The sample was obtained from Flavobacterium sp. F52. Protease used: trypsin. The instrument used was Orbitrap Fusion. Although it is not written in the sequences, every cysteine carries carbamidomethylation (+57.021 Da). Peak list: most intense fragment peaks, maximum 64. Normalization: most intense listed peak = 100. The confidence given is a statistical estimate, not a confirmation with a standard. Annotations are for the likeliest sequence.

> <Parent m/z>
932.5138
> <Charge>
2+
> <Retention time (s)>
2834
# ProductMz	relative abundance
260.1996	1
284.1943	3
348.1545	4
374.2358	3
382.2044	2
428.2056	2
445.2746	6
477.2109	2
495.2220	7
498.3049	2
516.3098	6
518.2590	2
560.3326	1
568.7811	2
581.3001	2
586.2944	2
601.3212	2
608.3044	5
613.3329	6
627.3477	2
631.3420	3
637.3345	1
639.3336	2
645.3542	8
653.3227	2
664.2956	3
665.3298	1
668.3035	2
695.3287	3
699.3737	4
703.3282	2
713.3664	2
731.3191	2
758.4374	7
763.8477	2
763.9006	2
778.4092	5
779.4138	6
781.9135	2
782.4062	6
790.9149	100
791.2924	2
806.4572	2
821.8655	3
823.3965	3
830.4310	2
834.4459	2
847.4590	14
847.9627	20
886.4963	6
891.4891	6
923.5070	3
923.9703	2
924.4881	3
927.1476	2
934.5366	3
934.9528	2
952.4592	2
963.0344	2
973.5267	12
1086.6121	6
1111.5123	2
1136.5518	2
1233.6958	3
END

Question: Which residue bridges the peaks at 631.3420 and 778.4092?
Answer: A residue mass of 147.0684, that of phenylalanine (F), matches the observed gap of 147.0672.

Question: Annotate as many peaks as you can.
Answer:
284.19,b3
348.15,int. PSY
374.24,y3
445.27,y4
495.22,int. PSYF
516.31,y5
608.30,int. PSYFL
613.33,b6-H2O
627.35,y6-H2O
631.34,b6
645.35,y6
758.44,y7
778.41,b7
781.91,y14-H2O(2+)
782.41,y14-NH3(2+)
790.91,y14(2+)
847.46,y15(2+)
847.96,y15(2+) isotope
886.50,y8
891.49,b8
923.51,precursor-H2O(2+)
973.53,y9
1086.61,y10

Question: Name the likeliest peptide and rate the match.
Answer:
1. GIIPSYFLSQIEAALNK	confident

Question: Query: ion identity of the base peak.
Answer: What appears at m/z 790.9149 is y14(2+), namely the last 14 residues (PSYFLSQIEAALNK), charge 2+.

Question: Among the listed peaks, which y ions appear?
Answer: y3, y4, y5, y6, y7, y8, y9, y10, y14 and y15.